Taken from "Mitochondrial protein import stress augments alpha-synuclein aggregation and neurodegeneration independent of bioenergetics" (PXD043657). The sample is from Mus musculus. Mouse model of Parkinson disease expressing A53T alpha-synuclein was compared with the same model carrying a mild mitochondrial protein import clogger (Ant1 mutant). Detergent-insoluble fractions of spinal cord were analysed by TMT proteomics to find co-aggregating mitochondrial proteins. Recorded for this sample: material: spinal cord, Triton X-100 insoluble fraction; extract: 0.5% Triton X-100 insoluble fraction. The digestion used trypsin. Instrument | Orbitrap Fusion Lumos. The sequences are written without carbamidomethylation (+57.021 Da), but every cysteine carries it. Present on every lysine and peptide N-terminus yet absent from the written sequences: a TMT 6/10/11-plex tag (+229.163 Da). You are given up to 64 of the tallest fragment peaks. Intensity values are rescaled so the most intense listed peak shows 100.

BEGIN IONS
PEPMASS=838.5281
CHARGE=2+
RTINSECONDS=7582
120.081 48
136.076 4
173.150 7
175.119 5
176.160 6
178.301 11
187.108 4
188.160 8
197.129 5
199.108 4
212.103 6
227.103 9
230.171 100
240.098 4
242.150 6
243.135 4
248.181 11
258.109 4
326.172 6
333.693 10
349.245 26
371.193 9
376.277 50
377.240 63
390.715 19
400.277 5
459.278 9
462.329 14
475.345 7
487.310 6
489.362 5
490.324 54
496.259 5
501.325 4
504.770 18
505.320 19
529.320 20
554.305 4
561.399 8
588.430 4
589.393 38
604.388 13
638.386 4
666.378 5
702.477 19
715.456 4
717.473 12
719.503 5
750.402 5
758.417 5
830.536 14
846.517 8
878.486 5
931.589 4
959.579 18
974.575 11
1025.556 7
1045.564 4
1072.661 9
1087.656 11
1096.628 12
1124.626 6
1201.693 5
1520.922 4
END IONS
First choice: FIVLQELVEK (confidence 99%)
Modified residues: only the fixed ones
Molecular formula: C74[13C]8H136N14[15N]2O20
Calculated monoisotopic mass: 1675.0326 Da
Precursor error: +5.4 ppm
Matched intensity: 68%
Labelled peaks: immonium F = 120.081; cleaved tag = 230.171; internal QE-H2O = 240.098; internal LQ = 242.150; internal EL = 243.135; internal QE = 258.109; a1 = 349.245; internal LQE = 371.193; y1 = 376.277; b1 = 377.240; a2 = 462.329; y2-H2O = 487.310; b2 = 490.324; y2 = 505.320; a3 = 561.399; b3 = 589.393; y3 = 604.388; b4 = 702.477; y4 = 717.473; b5 = 830.536; y5 = 846.517; a6 = 931.589; b6 = 959.579; y6 = 974.575; b7 = 1072.661; y7 = 1087.656